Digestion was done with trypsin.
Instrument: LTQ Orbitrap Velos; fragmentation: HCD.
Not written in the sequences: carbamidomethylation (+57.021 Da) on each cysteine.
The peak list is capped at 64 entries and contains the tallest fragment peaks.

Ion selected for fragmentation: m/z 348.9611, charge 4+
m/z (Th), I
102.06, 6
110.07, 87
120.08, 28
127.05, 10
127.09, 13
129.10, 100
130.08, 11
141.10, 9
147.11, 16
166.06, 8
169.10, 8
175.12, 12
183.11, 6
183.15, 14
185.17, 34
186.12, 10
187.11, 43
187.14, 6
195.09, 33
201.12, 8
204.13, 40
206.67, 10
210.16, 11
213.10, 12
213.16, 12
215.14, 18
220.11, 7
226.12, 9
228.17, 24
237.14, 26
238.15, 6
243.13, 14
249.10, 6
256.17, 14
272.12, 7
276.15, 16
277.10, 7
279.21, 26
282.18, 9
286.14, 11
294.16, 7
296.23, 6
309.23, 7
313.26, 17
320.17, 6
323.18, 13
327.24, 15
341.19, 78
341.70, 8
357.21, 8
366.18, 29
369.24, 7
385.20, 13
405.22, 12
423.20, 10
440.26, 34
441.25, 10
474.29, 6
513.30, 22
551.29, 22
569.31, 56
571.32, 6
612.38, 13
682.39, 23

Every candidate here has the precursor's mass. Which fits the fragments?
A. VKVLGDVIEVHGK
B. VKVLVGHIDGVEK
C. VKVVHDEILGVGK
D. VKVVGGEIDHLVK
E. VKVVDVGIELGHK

Answer: A
Matches among the b and y ions: 10 for A, 3 for B, 5 for C, 4 for D and 5 for E.

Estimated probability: 0.99
Fragment matches: {"102.06": "immonium E", "110.07": "immonium H", "129.10": "y1-H2O", "130.08": "y1-NH3", "147.11": "y1", "185.17": "int. VL-CO", "186.12": "y2-H2O", "187.11": "y2-NH3", "195.09": "int. HG", "204.13": "y2", "210.16": "b2-H2O", "213.16": "int. VL", "215.14": "int. IE-CO", "228.17": "b2", "237.14": "int. VH", "243.13": "int. IE", "272.12": "int. GDV", "276.15": "y5-H2O++", "286.14": "int. LGD", "309.23": "b3-H2O", "327.24": "b3", "341.19": "y3", "341.70": "y6++", "366.18": "int. EVH", "440.26": "y4", "551.29": "y5-H2O", "569.31": "y5", "612.38": "b6", "682.39": "y6"}